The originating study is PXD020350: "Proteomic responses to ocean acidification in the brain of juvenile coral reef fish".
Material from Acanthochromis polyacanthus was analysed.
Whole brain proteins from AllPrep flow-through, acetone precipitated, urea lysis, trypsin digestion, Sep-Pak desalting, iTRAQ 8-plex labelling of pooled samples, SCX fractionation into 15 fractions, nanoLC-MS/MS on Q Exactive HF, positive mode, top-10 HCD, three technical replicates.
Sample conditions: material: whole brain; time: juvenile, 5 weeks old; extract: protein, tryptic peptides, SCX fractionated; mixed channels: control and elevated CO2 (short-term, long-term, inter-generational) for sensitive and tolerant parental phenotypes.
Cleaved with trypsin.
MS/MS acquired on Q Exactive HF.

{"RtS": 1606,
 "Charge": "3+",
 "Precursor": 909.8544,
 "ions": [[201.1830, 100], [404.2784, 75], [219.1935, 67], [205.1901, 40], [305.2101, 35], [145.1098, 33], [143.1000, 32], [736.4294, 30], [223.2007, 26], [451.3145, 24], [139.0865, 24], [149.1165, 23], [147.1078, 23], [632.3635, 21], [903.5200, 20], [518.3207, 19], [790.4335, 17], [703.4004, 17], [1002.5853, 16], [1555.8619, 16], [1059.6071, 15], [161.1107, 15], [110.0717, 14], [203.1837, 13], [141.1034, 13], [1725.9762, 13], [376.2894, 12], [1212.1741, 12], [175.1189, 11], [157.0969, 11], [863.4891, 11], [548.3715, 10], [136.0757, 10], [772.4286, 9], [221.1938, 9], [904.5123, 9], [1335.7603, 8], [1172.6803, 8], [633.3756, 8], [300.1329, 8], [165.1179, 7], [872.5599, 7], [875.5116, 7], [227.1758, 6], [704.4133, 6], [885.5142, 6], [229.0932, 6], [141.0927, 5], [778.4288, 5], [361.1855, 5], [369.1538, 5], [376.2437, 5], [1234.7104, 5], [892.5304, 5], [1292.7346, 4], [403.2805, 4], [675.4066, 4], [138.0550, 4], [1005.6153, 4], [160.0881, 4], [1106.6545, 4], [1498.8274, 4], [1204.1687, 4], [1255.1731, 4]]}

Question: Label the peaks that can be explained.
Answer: 451.3145 -> y1 +K[iTRAQ8plex]; 736.4294 -> y4 +PGM; 892.5304 -> y5 +R; 1005.6153 -> y6 +L; 1106.6545 -> y7 +T; 1234.7104 -> y8 +Q; 1335.7603 -> y9 +T; 1498.8274 -> y10 +Y; 1555.8619 -> y11 +G; 778.4288 -> y11++; 863.4891 -> y13++ +GI; 404.2784 -> b1 +[iTRAQ8plex]-V; 518.3207 -> b2 +N; 632.3635 -> b3 +N; 703.4004 -> b4 +A; 790.4335 -> b5 +S; 903.5200 -> b6 +L; 1002.5853 -> b7 +V; 1059.6071 -> b8 +G; 1172.6803 -> b9 +I; 875.5116 -> y5-NH3; 904.5123 -> y14-NH3++; 772.4286 -> b5-H2O; 885.5142 -> b6-H2O; 376.2894 -> a1; 675.4066 -> a4; 136.0757 -> Imm-Y; 305.2101 -> whole tag

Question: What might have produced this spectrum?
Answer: [iTRAQ8plex]-VNNASLVGIGYTQTLRPGMK[iTRAQ8plex], probability 99%

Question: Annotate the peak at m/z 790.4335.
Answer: The annotation at m/z 790.4335 is b5, which stands for the first 5 residues (VNNAS), charge 1+.